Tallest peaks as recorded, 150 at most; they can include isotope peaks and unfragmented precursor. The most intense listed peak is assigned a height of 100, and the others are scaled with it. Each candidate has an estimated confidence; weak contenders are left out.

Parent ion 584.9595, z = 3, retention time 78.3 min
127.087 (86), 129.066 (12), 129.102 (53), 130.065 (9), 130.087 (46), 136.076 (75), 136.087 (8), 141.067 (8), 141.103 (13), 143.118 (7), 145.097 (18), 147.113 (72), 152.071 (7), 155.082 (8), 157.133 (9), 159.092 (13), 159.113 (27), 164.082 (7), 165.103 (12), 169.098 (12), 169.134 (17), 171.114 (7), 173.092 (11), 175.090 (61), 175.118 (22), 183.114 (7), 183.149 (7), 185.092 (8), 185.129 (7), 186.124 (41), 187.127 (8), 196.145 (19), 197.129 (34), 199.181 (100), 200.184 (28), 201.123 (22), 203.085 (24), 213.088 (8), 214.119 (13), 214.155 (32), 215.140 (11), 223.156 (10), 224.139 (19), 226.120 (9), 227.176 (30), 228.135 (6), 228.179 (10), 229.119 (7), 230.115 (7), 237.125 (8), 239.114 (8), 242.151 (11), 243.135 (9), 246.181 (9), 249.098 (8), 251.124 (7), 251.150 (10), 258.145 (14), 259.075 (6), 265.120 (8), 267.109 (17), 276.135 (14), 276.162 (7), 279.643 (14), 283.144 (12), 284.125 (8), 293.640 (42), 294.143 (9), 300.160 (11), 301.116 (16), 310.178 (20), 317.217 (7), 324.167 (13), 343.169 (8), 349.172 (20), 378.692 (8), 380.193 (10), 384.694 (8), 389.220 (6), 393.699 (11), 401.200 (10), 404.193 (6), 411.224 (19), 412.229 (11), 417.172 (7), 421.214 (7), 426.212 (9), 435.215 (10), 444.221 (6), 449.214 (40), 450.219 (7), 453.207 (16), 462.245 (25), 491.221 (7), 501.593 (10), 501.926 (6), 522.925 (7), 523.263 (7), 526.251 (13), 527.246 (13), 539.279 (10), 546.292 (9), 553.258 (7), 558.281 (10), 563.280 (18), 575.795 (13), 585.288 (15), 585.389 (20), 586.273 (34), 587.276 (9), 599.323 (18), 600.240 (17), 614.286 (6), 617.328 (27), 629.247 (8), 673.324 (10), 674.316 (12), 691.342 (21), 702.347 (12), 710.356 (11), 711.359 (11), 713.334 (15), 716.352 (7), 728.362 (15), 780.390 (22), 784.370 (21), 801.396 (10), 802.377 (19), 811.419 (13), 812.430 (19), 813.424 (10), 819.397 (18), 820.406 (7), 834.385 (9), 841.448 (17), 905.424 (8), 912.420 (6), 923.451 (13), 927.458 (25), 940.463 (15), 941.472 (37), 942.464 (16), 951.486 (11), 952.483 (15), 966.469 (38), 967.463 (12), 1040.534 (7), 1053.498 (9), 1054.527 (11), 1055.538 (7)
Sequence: SVHEM(+15.99)LAQLEHISDK
Chance of being right: 0.99
Modifications: oxidation on M5
Chemical formula: C74H121N21O26S
Cleavages seen: 11 of 14
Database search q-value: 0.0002
Protein: CYtochrome P450 family (cyp-14a5, Q27531)
Location: 146-160
Precursor neutral mass: 1751.857 Da
Stretches of unproven order: S1-V2, H11-I12, S13-D14
Assignments: 147.113: y1; 349.172: y3; 175.090: y3(2+); 599.323: y5; 300.160: y5(2+); 728.362: y6; 841.448: y7; 1040.534: y9; 522.925: y13(3+); 324.167: b3; 453.207: b4; 600.240: b5; 713.334: b6; 784.370: b7; 912.420: b8; 129.102: y1-18; 130.087: y1-17; 710.356: y6-18; 951.486: y8-18; 952.483: y8-17; 169.098: b2-18; 159.113: a2; 380.193: int LEH; 523.263: y13(3+) isotope
Probably co-isolated: IIETAIDTYK [z=2] - 227.176: b2; 310.178: y2; 411.224: y3; 526.251: y4; 811.419: y7; 940.463: y8

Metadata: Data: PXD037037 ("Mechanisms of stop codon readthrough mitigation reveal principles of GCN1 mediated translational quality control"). Species listed for the study: Caenorhabditis elegans and Homo sapiens. For digestion, trypsin was used. MS/MS on Q Exactive HF, fragmentation by HCD.